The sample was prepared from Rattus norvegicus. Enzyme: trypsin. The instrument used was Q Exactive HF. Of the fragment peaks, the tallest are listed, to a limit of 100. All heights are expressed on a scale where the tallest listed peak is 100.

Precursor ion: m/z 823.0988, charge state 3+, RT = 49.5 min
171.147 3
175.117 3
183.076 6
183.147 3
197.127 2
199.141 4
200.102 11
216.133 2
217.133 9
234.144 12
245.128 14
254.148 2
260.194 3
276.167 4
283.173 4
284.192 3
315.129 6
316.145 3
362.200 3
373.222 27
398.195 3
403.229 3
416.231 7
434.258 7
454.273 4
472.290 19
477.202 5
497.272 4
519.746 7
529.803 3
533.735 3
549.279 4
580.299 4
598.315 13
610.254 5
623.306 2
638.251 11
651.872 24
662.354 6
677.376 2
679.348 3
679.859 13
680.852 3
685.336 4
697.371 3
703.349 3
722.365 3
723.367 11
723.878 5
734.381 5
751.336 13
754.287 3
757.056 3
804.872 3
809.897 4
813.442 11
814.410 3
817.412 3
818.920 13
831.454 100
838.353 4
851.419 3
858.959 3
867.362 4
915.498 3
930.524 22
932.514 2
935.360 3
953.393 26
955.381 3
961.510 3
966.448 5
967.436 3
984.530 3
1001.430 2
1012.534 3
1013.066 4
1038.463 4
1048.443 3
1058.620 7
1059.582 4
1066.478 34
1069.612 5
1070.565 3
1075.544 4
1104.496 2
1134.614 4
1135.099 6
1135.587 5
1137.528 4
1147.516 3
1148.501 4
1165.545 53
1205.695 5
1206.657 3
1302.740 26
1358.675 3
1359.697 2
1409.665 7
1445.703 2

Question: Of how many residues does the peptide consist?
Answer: Length: 23 residues.

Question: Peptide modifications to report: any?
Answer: Modifications to report: none.

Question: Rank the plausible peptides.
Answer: AQDEGHLSDIVPFKVPGKDTVSK 99%

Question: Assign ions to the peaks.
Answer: 831.454: y8 | 1165.545: b11 | 1066.478: b10 | 373.222: internal-PFK | 953.393: b9 | 1302.740: y12 | 651.872: y12++ | 930.524: y9 | 472.290: internal-VPFK | 245.128: internal-PF | 598.315: internal-PGKDTV | 818.920: b15++ | 751.336: b7 | 234.144: y2 | 813.442: y8-H2O | 200.102: b2 | 638.251: b6 | 217.133: internal-PF-CO | 434.258: y4 | 1058.620: y10 | 416.231: y8++ | 1409.665: b13 | 183.076: b2-NH3 | 315.129: b3 | 610.254: a6 | 477.202: b9++ | 1205.695: y11 | 677.376: y6 | 197.127: internal-VP | 254.148: internal-VPG | 216.133: y2-H2O